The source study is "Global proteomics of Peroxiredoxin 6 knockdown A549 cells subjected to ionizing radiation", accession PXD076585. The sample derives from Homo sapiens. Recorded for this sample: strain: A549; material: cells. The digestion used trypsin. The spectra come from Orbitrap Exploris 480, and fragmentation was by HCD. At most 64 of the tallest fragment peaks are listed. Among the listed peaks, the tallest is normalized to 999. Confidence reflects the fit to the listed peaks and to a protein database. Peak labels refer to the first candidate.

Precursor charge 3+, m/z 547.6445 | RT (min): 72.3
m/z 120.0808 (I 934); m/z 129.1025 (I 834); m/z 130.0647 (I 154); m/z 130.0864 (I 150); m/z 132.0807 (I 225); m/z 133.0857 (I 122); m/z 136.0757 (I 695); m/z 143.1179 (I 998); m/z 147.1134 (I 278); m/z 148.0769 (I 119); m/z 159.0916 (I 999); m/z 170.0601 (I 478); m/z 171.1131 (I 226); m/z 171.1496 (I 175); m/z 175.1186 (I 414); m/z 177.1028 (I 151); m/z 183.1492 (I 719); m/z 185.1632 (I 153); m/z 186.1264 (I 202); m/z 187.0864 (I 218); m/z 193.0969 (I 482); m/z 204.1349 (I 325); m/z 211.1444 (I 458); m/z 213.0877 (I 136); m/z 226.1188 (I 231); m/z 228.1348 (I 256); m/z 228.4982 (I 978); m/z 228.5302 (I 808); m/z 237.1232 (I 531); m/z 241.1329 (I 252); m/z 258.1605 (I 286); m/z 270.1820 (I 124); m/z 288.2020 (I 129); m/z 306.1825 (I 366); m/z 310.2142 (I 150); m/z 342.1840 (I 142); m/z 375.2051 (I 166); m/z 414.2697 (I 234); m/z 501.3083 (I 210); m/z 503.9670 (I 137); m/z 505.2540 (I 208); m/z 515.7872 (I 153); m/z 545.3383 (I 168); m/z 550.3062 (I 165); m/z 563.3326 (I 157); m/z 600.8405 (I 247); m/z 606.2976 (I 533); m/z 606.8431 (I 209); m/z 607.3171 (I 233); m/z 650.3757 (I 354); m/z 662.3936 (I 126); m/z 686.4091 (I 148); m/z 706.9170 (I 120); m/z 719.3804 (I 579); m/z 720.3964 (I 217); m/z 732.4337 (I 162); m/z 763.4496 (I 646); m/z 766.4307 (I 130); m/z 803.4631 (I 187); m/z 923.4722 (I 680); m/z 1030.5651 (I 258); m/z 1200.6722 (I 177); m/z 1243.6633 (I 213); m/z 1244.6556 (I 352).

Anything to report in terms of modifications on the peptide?
Yes. The peptide carries the following: carbamidomethylation on K10.

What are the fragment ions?
ion	m/z
Imm-W	159.0916
y1-H2O+	129.1025
y12++	650.3757
y2+	204.1349
y1+	147.1134
y9+	1030.5651
y11++	600.8405
y4+	414.2697
y5+	501.3083
y11+	1200.6722
y10-H2O++	563.3326
y9++	515.7872
y1-NH3+	130.0864
y6+	686.4091
b3+	342.1840
y14+++	503.9670
y13++	706.9170

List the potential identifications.
MPIVGLGTWK[+57.0215]SPLGK
Estimated probability: 90%